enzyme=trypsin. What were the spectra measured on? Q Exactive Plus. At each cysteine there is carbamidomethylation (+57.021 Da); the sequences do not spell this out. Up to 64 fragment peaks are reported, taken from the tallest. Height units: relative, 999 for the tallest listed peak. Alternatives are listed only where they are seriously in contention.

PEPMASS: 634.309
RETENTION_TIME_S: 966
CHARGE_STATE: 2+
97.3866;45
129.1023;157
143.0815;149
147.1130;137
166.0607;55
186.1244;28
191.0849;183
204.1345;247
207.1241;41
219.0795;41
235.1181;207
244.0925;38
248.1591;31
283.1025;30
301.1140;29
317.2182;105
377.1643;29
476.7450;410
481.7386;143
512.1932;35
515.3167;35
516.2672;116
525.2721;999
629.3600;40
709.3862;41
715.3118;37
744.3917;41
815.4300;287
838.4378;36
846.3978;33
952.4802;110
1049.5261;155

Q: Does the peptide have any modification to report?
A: No, none.

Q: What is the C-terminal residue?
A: Lysine, written K.

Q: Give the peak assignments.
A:
| m/z | ion |
|---|---|
| 147.11 | y1 +K |
| 204.13 | y2 +G |
| 317.22 | y3 +I |
| 515.32 | y5 +PT |
| 629.36 | y6 +N |
| 744.39 | y7 +D |
| 815.43 | y8 +A |
| 952.48 | y9 +H |
| 476.75 | y9²⁺ |
| 1049.53 | y10 +P |
| 525.27 | y10²⁺ |
| 219.08 | b2 +SM |
| 129.10 | y1-H2O |
| 186.12 | y2-H2O |
| 516.27 | y10-H2O²⁺ |
| 191.08 | a2 |
| 207.12 | internal PH-CO |
| 235.12 | internal PH |
| 301.11 | internal ADN |

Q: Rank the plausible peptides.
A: SMPHADNPTIGK (99%)